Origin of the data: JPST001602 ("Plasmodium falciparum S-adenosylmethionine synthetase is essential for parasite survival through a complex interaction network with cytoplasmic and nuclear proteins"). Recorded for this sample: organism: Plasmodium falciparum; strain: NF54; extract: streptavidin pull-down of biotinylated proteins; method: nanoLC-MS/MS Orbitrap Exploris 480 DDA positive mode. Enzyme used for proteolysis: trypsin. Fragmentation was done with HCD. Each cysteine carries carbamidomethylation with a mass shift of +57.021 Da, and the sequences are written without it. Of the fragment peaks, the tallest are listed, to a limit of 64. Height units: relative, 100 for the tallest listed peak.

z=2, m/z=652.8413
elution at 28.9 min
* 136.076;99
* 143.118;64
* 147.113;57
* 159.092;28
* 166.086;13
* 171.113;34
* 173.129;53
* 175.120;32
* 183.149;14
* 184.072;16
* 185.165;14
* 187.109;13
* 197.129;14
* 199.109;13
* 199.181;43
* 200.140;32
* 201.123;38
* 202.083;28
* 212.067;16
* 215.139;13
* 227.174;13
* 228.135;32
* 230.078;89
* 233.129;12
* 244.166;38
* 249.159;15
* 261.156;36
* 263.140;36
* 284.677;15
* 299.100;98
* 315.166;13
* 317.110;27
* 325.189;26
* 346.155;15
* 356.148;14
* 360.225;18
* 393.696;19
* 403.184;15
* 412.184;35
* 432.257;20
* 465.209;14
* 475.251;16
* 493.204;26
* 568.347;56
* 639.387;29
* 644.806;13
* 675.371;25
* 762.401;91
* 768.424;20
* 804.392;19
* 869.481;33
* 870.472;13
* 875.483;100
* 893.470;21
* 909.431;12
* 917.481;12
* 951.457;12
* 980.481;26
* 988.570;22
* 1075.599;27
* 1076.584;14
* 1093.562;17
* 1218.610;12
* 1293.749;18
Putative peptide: NDSIISSLDVNK (very strong, 99%)
Modified residues: none; Mass error: +4.7 ppm; Bonds covered: 9 of 11; Observed mass: 1303.668 Da; Order not fixed by the main ion series: N1-D2, S7-L8
Ions assigned: 875.483 y8+ | 299.100 b3-H2O+ | 762.401 y7+ | 230.078 b2+ | 147.113 y1+ | 261.156 y2+ | 412.184 b4-H2O+ | 202.083 a2+ | 317.110 b3+ | 1075.599 y10+ | 675.371 y6+ | 988.570 y9+ | 360.225 y3+ | 212.067 b2-H2O+ | 475.251 y4+ | 403.184 internal-SSLD